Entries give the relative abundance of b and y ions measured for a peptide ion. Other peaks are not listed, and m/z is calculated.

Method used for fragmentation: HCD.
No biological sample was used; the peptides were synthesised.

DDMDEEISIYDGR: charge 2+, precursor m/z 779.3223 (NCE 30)
175.119 3 y1
231.061 19 b2
232.140 37 y2
347.167 12 y3
362.102 10 b3
477.129 16 b4
510.231 34 y4
606.171 11 b5
623.315 20 y5
710.347 100 y6
735.214 16 b6
823.431 53 y7
848.298 3 b7
952.473 38 y8
1081.516 27 y9
1196.543 29 y10
1327.583 3 y11

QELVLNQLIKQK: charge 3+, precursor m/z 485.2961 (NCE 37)
147.113 22 y1
258.108 47 b2
275.171 33 y2
371.193 100 b3
403.266 9 y3
470.261 89 b4
583.345 35 b5
629.434 4 y5
871.536 11 y7
984.620 7 y8

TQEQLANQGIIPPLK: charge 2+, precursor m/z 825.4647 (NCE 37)
147.113 5 y1
230.114 21 b2
260.197 3 y2
357.250 18 y3
359.156 8 b3
454.302 100 y4
487.215 4 b4
567.386 5 y5
600.299 2 b5
737.492 3 y7
979.594 2 y9
1050.631 4 y10
1163.715 2 y11

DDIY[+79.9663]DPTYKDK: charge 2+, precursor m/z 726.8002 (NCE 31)
147.113 7 y1
231.061 28 b2
262.140 18 y2
344.145 20 b3
376.203 5 y6²⁺
390.235 19 y3
553.298 18 y4
555.231 13 y8²⁺
587.175 12 b4
611.773 36 y9²⁺
654.346 7 y5
669.287 7 y10²⁺
702.202 12 b5
751.398 100 y6
866.425 32 y7
900.302 2 b7
1109.455 52 y8
1222.539 6 y9
1306.488 2 b10

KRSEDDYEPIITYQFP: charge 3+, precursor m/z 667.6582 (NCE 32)
116.071 100 y1
263.139 34 y2
366.170 3 b6²⁺
447.701 2 b7²⁺
501.278 2 b4
512.223 7 b8²⁺
560.749 20 b9²⁺
616.305 4 b5
617.291 29 b10²⁺
673.833 16 b11²⁺
724.357 17 b12²⁺
731.332 6 b6
805.888 4 b13²⁺
869.918 6 b14²⁺
894.395 2 b7
943.452 2 b15²⁺
1023.438 16 b8
1233.575 4 b10
1346.659 3 b11

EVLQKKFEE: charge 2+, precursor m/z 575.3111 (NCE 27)
148.060 11 y1
229.118 54 b2
342.202 9 b3
404.714 6 y6²⁺
424.171 7 y3
437.263 4 b7²⁺
461.256 100 y7²⁺
470.261 6 b4
501.785 46 b8²⁺
510.790 54 y8²⁺
552.266 24 y4
598.356 2 b5
680.361 43 y5
726.451 9 b6
808.420 38 y6
873.519 13 b7
921.504 67 y7
1002.562 6 b8

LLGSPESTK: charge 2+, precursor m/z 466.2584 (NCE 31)
147.113 2 y1
227.175 16 b2
248.160 3 y2
284.197 2 b3
335.193 12 y3
464.235 1 y4
561.288 33 y5
648.320 7 y6
705.341 100 y7
818.425 23 y8